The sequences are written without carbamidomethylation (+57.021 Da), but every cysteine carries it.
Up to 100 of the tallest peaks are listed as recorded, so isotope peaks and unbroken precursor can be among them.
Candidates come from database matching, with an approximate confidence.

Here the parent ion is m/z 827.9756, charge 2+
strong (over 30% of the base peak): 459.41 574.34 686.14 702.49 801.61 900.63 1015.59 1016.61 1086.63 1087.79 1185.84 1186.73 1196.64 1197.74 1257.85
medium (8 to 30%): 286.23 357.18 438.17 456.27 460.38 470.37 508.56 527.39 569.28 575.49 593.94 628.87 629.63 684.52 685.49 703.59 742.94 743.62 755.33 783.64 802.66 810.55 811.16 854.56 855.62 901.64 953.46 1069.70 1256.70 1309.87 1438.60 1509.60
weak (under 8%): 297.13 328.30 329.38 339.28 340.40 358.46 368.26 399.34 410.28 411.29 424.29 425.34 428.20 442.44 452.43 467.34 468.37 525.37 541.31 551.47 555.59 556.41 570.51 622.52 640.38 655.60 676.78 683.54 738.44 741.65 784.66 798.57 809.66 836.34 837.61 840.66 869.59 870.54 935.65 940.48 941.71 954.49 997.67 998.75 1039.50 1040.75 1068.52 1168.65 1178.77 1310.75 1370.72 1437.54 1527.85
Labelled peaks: y4 (459.41) | y5 (574.34) | y6 (702.49) | y7 (801.61) | y8 (900.63) | y9 (1015.59) | y9^2 (508.56) | y10 (1086.63) | y11 (1185.84) | y12 (1256.70) | y12^2 (628.87) | y14^2 (742.94) | b3 (286.23) | b4 (399.34) | b5 (470.37) | b6 (569.28) | b7 (640.38) | b8 (755.33) | b9 (854.56) | b10 (953.46) | b12 (1196.64) | b13 (1309.87) | y3-H2O (328.30) | y6-H2O (684.52) | y7-H2O (783.64) | y9-H2O (997.67) | y10-NH3 (1069.70) | b5-H2O (452.43) | b6-H2O (551.47) | b7-H2O (622.52) | b10-H2O (935.65) | b12-H2O (1178.77) | y13^2 or y6-NH3 (685.49) | y4 iso1 (460.38) | y5 iso1 (575.49) | y6 iso1 (703.59) | y7-H2O iso1 (784.66) | y8 iso1 (901.64) | b10 iso1 (954.49) | b13 iso1 (1310.75)
First choice: GIDLAVADVVKDLQAK
P(correct): 99%
Modified residues: none
Formula: C73H127N19O24
Bonds covered: 12 of 15
Stretches of unproven order: G1-I2, Q14-K16

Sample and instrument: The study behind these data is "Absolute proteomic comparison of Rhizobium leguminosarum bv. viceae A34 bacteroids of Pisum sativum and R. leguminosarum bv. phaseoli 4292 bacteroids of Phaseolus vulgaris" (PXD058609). Peptides were generated by digestion with trypsin. Fragmentation: CID; instrument: LTQ Orbitrap. Fragment m/z values are accurate only to about 0.5.